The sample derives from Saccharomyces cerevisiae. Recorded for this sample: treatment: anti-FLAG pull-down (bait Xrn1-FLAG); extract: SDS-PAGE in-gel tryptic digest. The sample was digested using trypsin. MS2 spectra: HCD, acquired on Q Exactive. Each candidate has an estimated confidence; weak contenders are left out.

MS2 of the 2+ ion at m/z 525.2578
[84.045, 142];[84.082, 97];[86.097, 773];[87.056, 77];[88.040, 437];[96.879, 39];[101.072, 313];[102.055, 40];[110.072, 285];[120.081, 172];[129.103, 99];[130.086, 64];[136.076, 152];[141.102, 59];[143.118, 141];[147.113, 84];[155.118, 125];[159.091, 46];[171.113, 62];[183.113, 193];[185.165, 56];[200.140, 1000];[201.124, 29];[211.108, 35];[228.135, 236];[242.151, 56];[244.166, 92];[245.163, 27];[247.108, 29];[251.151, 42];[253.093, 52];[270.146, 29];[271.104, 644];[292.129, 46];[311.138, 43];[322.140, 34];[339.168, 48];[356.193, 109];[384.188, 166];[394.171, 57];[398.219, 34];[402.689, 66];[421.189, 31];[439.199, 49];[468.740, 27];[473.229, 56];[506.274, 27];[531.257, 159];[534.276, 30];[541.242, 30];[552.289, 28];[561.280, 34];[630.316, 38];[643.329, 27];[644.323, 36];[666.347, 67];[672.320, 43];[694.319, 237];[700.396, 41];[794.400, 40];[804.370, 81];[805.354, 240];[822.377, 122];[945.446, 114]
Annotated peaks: 84.045: imm Q-17; 86.097: imm L/I; 87.056: a(1); 88.040: imm D; 101.072: imm Q; 110.072: imm H; 120.081: imm F; 136.076: imm Y; 200.140: a(2); 211.108: b(2)-17; 228.135: b(2); 242.151: LQ internal; 251.151: IH internal; 253.093: y(2)-18; 271.104: y(2); 292.129: QY internal; 311.138: YF internal; 339.168: b(3)-17; 356.193: b(3); 384.188: y(3); 398.219: FIH internal; 402.689: y(6)-18^2; 439.199: QYF internal; 531.257: y(4); 561.280: YFIH internal; 694.319: y(5); 804.370: y(6)-18; 805.354: y(6)-17; 822.377: y(6)
Rank 1: NLQYFIHD 99%
Intensity explained: 74% | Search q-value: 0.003 | Protein: 5'-3' exoribonuclease 1 (XRN1, P22147)